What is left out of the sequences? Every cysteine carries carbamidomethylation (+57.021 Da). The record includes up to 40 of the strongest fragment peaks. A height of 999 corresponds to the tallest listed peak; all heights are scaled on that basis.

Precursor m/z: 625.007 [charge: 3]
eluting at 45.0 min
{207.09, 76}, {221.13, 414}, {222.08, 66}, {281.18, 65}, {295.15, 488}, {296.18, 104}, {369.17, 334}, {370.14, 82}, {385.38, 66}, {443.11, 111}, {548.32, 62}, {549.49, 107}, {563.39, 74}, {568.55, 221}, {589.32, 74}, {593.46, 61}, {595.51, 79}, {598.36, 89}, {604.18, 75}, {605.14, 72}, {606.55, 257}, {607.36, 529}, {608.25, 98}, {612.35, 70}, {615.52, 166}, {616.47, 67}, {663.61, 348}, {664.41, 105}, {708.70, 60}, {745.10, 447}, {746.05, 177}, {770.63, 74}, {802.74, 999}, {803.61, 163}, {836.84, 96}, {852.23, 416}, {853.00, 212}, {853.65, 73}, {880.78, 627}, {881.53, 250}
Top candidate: LGVDYIDLYLIHWPR, secure
Mods: none
Molecular formula: C91H133N21O22
Monoisotopic mass: 1871.9934 Da
Bonds covered: 8 of 14
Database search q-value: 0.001
Residues the ladder does not order: I6-D7, L8-I11, W13-R15
Ions assigned: y4 = 595.51; y8^2 = 549.49; y10^2 = 663.61; y11^2 = 745.10; y12^2 = 802.74; y13^2 = 852.23; y13^3 = 568.55; y14^2 = 880.78; b4 = 385.38; b5 = 548.32; b12^2 = 708.70

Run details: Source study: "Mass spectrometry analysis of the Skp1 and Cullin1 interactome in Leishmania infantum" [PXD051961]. The sample was sourced from Leishmania infantum. Affinity purification–mass spectrometry was used to define the interactomes of the Cullin-1-RING ligase components SKP1 and CUL1 in Leishmania infantum promastigotes. Lines expressing endogenously tagged 3xmyc-mCherry::SKP1 or 3xmyc-mCherry::CUL1 (three replicates each) were immunoprecipitated with anti-myc beads and compared to the untagged parental Cas9 T7 line (two replicates) as a negative control. The sample: material: promastigote cells; genotype: parental Cas9 T7 (untagged control); treatment: anti-myc pull-down, no bait (control); extract: anti-myc immunoprecipitate, on-bead tryptic digest. Digestion was done with trypsin. Peptides were fragmented with CID and the spectra were recorded on LTQ Orbitrap Velos. Low-resolution MS/MS; allow 0.5 m/z on fragment masses.